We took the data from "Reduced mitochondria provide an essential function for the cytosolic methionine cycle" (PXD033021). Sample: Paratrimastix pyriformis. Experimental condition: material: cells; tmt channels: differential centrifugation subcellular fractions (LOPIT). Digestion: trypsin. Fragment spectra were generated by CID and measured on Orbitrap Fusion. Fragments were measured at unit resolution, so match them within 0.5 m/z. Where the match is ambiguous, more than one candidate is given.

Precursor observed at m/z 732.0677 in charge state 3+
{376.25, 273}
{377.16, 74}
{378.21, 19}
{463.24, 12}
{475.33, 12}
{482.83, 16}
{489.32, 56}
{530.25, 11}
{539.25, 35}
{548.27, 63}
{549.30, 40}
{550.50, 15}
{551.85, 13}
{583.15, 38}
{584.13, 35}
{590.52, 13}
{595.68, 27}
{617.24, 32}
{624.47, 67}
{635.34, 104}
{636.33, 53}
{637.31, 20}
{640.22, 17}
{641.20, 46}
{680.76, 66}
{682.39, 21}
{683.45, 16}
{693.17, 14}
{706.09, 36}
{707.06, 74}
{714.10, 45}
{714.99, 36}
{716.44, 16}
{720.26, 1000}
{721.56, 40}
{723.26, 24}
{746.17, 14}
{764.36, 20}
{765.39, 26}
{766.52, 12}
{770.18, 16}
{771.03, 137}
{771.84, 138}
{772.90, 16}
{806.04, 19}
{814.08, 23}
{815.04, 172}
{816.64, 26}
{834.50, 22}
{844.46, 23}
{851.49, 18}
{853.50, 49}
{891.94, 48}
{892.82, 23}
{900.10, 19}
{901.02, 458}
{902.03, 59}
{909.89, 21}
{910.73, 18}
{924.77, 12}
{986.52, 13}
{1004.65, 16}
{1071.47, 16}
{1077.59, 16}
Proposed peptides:
  [TMT6plex]-TEAC[Carbamidomethyl]C[Carbamidomethyl]LILGIDETIK[TMT6plex] | very likely
Modifications: a TMT 6/10/11-plex tag on the N-terminus, carbamidomethylation on C4, carbamidomethylation on C5 and a TMT 6/10/11-plex tag on K15
Formula: C89[13C]8H166N20[15N]2O30S2
Calculated mass: 2193.1791 Da
Share of listed intensity explained: 26%
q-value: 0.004
Residues the ladder does not order: T1-I7, L8-G9, D11-T13
Matched peaks: 376.25 [y1], 377.16 [y1 M+1], 489.32 [y2], 539.25 [b7²⁺], 624.47 [b9²⁺], 834.50 [y5], 853.50 [b13²⁺], 901.02 [b14-H2O²⁺]